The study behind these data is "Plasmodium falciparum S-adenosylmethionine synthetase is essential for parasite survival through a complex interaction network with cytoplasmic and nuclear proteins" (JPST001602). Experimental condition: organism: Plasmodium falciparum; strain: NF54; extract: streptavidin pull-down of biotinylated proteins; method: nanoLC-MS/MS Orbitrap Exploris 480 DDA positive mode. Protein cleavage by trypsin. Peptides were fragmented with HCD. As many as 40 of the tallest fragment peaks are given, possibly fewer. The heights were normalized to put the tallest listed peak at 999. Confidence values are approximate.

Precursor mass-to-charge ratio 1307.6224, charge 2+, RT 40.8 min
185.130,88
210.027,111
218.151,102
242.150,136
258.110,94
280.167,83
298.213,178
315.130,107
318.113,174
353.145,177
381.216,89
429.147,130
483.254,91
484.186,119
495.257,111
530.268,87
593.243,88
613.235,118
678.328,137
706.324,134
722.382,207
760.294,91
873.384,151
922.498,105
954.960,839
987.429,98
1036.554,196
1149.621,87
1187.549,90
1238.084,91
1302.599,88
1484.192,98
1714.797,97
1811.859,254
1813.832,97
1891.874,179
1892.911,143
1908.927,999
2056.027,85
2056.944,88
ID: IQEGMFPPC[+57.0215]EEFINSINLNYAK - confident
Modified residues: carbamidomethylation on C9 | Chemical formula: C117H176N28O36S2 | Calculated monoisotopic mass: 2613.2243 Da | Precursor error: +2.3 ppm | Share of listed intensity explained: 66% | Bonds covered: 11 of 21 | Precursor neutral mass: 2613.230 Da
Matched peaks: {"218.151": "y2", "242.150": "b2", "258.110": "int(QE)", "315.130": "int(QEG)", "318.113": "int(EGM)", "381.216": "y3", "484.186": "int(PPC[+57.0215]E)", "495.257": "y4", "678.328": "a6", "706.324": "b6", "722.382": "y6", "760.294": "int(PPC[+57.0215]EEF)", "922.498": "y8", "954.960": "y16²⁺", "1036.554": "y9", "1149.621": "y10", "1714.797": "y14", "1811.859": "y15", "1891.874": "y16-NH3", "1908.927": "y16"}